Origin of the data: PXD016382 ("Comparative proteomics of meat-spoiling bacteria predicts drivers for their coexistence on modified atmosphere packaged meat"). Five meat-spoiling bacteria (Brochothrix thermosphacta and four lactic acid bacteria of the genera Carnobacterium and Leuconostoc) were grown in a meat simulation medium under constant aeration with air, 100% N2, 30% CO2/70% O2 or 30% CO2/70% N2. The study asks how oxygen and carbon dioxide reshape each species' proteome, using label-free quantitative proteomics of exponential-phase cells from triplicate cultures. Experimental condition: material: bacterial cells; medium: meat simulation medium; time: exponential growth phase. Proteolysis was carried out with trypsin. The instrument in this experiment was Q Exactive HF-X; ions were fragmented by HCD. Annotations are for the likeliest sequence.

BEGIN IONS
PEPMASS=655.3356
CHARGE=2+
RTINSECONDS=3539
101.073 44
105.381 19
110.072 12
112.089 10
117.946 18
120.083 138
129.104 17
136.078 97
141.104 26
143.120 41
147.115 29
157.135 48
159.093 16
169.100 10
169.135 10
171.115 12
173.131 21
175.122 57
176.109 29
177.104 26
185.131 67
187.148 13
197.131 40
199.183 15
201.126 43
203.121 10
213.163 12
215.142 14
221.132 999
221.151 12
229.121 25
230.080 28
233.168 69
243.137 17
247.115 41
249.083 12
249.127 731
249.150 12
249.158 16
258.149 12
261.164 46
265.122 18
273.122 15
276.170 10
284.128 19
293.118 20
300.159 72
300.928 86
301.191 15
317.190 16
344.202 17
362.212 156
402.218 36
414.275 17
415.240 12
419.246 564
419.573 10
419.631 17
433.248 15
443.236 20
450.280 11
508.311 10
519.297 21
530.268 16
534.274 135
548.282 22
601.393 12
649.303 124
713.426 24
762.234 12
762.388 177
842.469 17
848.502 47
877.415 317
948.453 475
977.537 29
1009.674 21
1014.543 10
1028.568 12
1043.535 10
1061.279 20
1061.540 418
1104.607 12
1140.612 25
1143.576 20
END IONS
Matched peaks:
  175.122 y1 +R
  419.246 y3 +PF
  534.274 y4 +D
  649.303 y5 +D
  762.388 y6 +L
  877.415 y7 +D
  948.453 y8 +A
  1061.540 y9 +L
  249.127 b2 +TF
  362.212 b3 +L
  433.248 b4 +A
  548.282 b5 +D
  402.218 y3-NH3
  1043.535 y9-H2O
  344.202 b3-H2O
  415.240 b4-H2O
  530.268 b5-H2O
  221.132 a2
  157.135 int(LA-CO)
  185.131 int(LA)
  201.126 int(DL-CO)
  229.121 int(DL)
  233.168 int(FL-CO)
  261.164 int(FL)
  300.159 int(LAD)
  112.089 R-NH3 immonium
  120.083 F immonium
Hits:
#1 TFLADLDDPFR (99%)
Modifications: none
Molecular formula: C60H88N14O19
Mass error: +16.5 ppm
Matched intensity: 79%
Bond coverage: 8 of 10
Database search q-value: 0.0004
Protein's organism: Brochothrix thermosphacta
Measured neutral mass: 1308.657 Da
Residues whose order the peaks leave open: T1-F2, P9-F10